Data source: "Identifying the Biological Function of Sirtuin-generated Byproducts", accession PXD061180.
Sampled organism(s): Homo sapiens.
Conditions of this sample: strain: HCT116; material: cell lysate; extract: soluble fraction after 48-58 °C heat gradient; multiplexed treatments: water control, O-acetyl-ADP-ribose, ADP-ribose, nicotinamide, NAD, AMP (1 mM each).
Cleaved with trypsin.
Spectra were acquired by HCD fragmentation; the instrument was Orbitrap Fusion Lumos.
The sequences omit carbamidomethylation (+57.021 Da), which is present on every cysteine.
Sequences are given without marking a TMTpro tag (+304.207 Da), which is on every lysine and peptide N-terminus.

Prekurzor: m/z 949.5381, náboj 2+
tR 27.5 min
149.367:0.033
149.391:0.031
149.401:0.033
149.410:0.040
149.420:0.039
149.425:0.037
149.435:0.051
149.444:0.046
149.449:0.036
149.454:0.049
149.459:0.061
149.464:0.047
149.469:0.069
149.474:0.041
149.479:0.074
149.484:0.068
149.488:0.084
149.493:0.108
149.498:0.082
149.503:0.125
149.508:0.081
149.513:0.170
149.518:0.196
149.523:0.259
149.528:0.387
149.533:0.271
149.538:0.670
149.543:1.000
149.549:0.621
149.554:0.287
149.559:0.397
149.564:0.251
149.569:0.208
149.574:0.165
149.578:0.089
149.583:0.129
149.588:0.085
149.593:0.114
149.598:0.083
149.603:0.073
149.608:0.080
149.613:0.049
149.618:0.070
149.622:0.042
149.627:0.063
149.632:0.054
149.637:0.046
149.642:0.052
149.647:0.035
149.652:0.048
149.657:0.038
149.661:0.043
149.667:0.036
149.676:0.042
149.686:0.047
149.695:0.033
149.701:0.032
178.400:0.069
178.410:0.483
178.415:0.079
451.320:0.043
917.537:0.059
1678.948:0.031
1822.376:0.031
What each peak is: 451.320 (y1) | 917.537 (p-CH4SO 2+)
Matches:
#1 DAM(ox)NAAIQQAIK (0.60)
#2 other (0.40)